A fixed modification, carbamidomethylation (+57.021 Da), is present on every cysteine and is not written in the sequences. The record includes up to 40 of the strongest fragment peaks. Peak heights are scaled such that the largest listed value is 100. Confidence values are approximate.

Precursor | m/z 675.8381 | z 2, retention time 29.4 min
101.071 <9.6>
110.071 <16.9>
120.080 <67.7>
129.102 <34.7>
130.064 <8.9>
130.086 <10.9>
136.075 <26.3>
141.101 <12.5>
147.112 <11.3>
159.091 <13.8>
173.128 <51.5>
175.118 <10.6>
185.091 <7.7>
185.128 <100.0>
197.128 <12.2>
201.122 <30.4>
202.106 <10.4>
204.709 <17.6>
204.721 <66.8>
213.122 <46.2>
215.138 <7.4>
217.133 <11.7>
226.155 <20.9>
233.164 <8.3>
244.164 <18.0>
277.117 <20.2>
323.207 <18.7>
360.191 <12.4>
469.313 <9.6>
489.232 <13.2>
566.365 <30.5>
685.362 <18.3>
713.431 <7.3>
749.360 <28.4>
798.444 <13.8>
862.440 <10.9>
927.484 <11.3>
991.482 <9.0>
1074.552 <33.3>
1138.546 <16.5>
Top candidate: (+26.02)-SVFEIAM(+15.99)ELNR
Conf.: 0.80
Runners-up: none of these [0.20]
Fragment annotation:
175.118	y1
749.360	y6
862.440	y7
991.482	y8
1138.546	y9
213.122	b2
360.191	b3
489.232	b4
685.362	y6-CH4SO
798.444	y7-CH4SO
927.484	y8-CH4SO
1074.552	y9-CH4SO
185.128	a2
120.080	F immonium

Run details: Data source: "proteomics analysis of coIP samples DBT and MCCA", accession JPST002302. Species of origin: Mus musculus. Sample conditions: treatment: anti-DBT antibody pull-down. Peptides were generated by digestion with trypsin. The instrument in this experiment was Q Exactive; ions were fragmented by HCD.